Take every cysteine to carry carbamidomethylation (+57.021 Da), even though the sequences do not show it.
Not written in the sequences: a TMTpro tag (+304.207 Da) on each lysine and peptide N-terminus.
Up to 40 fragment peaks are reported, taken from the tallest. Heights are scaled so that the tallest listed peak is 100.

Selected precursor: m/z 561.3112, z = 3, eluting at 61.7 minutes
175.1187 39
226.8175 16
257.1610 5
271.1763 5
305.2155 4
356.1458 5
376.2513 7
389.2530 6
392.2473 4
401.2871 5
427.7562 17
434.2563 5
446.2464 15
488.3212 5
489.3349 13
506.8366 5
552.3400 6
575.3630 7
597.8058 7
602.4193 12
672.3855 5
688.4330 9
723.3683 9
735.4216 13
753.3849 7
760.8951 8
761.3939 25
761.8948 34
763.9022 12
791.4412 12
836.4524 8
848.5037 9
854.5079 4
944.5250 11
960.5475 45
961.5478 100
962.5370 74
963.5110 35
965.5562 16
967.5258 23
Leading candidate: SLRDDTW(ox)VTLR
Probability correct: 70%
Annotation:
175.1187 y1 +R
389.2530 y3 +TL
488.3212 y4 +V
791.4412 y6 +TW(ox)
392.2473 b1 +S
446.2464 b5^2
597.8058 b7^2 +TW(ox)
271.1763 y2-17
672.3855 y5-18
305.2155 cleaved tag

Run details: Proteins were proteolysed with trypsin. Run on Orbitrap Fusion Lumos.